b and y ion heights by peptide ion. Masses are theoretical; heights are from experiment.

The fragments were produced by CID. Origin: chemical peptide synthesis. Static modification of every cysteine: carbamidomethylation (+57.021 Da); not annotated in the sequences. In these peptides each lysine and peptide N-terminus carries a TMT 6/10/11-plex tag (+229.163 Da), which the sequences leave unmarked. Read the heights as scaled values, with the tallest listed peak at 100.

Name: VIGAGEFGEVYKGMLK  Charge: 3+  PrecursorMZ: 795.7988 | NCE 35
* 329.239=21 (b1)
* 376.276=19 (y1)
* 442.323=14 (b2)
* 489.360=10 (y2)
* 499.344=11 (b3)
* 517.843=9 (y5++)
* 570.381=9 (b4)
* 599.375=16 (y6++)
* 620.400=6 (y3)
* 627.403=8 (b5)
* 648.909=33 (y7++)
* 677.422=33 (y4)
* 713.431=5 (y8++)
* 741.941=14 (y9++)
* 756.445=24 (b6)
* 815.476=34 (y10++)
* 854.987=32 (b12++)
* 879.997=7 (y11++)
* 883.498=13 (b13++)
* 903.514=6 (b7)
* 908.508=32 (y12++)
* 944.026=16 (y13++)
* 949.018=22 (b14++)
* 960.535=4 (b8)
* 972.537=66 (y14++)
* 1005.560=19 (b15++)
* 1029.079=100 (y15++)
* 1034.680=10 (y5)
* 1089.578=18 (b9)
* 1188.646=9 (b10)
* 1197.743=8 (y6)
* 1296.811=2 (y7)
* 1351.710=4 (b11)
* 1482.875=2 (y9)

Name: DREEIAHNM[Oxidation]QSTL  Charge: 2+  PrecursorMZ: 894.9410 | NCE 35
* 345.197=27 (b1)
* 448.240=3 (y4)
* 459.211=7 (y8++)
* 501.298=10 (b2)
* 540.785=17 (b7++)
* 595.276=7 (y5)
* 597.807=40 (b8++)
* 630.341=27 (b3)
* 671.325=27 (b9++)
* 709.319=13 (y6)
* 722.846=10 (y12++)
* 735.354=47 (b10++)
* 759.383=57 (b4)
* 778.870=43 (b11++)
* 829.394=43 (b12++)
* 846.377=70 (y7)
* 872.468=100 (b5)
* 917.415=37 (y8)
* 943.505=83 (b6)
* 1030.499=17 (y9)
* 1080.564=73 (b7)
* 1159.541=10 (y10)
* 1194.606=30 (b8)
* 1288.584=3 (y11)
* 1341.642=3 (b9)
* 1444.685=27 (y12)

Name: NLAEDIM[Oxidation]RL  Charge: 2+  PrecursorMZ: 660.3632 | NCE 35
* 457.297=11 (b2)
* 528.334=11 (b3)
* 548.323=56 (y4)
* 594.816=22 (b8++)
* 772.404=100 (b5)
* 885.488=11 (b6)

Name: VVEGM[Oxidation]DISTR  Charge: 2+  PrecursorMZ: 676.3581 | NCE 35
* 329.239=12 (b1)
* 476.283=100 (y4)
* 557.350=25 (b3)
* 876.433=50 (b6)
* 1023.478=25 (y9)

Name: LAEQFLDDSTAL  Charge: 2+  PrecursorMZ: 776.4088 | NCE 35
* 621.273=33 (y6)
* 671.393=33 (b4)
* 931.545=100 (b6)
* 1046.572=33 (b7)
* 1248.631=33 (b9)

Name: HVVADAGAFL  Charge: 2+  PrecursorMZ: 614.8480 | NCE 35
* 279.170=13 (y2)
* 376.219=2 (b5++)
* 407.229=2 (y4)
* 411.737=4 (b6++)
* 440.248=42 (b7++)
* 466.298=3 (b2)
* 475.766=100 (b8++)
* 478.266=3 (y5)
* 549.301=39 (b9++)
* 565.366=6 (b3)
* 593.293=13 (y6)
* 636.403=3 (b4)
* 664.330=2 (y7)
* 751.430=5 (b5)
* 763.398=1 (y8)
* 822.467=6 (b6)
* 879.489=3 (b7)
* 950.526=34 (b8)

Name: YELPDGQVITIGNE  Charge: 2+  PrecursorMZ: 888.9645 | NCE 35
* 319.125=10 (y3)
* 432.209=10 (y4)
* 522.276=10 (b2)
* 533.257=43 (y5)
* 635.360=43 (b3)
* 646.341=17 (y6)
* 745.409=10 (y7)
* 847.440=13 (b5)
* 873.468=3 (y8)
* 904.461=30 (b6)
* 930.489=3 (y9)
* 1032.520=40 (b7)
* 1131.588=40 (b8)
* 1142.569=20 (y11)
* 1244.672=100 (b9)
* 1255.653=3 (y12)
* 1345.720=23 (b10)
* 1458.804=33 (b11)
* 1515.826=7 (b12)

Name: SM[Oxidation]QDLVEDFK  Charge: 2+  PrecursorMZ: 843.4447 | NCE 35
* 376.276=8 (y1)
* 523.344=100 (y2)
* 638.371=15 (y3)
* 707.323=31 (b4)
* 767.414=15 (y4)
* 979.566=46 (y6)
* 1048.518=8 (b7)
* 1163.545=54 (b8)

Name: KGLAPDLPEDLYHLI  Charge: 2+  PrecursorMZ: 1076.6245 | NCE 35
* 382.245=3 (y3)
* 545.308=1 (y4)
* 577.371=3 (b7++)
* 587.428=6 (b1)
* 644.450=2 (b2)
* 658.392=5 (y5)
* 690.419=3 (b9++)
* 698.361=2 (y12++)
* 747.932=26 (b10++)
* 754.903=3 (y13++)
* 757.534=8 (b3)
* 773.419=3 (y6)
* 804.474=29 (b11++)
* 828.571=23 (b4)
* 886.006=31 (b12++)
* 902.462=2 (y7)
* 925.624=1 (b5)
* 954.535=100 (b13++)
* 999.515=11 (y8)
* 1011.077=71 (b14++)
* 1040.651=55 (b6)
* 1112.599=18 (y9)
* 1153.734=19 (b7)
* 1324.678=7 (y11)
* 1379.830=5 (b9)
* 1395.715=5 (y12)
* 1494.857=11 (b10)
* 1565.821=2 (y14)
* 1607.941=7 (b11)
* 1771.004=15 (b12)

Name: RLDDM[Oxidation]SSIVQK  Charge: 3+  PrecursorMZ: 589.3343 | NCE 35
* 307.695=60 (b3++)
* 365.208=100 (b4++)
* 376.276=40 (y1)
* 438.726=7 (b5++)
* 482.242=7 (b6++)
* 504.334=87 (y2)
* 525.758=33 (b7++)
* 582.300=27 (b8++)
* 603.403=67 (y3)
* 631.834=60 (b9++)
* 695.864=27 (b10++)
* 716.487=13 (y4)
* 729.409=7 (b4)
* 803.519=7 (y5)
* 1037.586=20 (y7)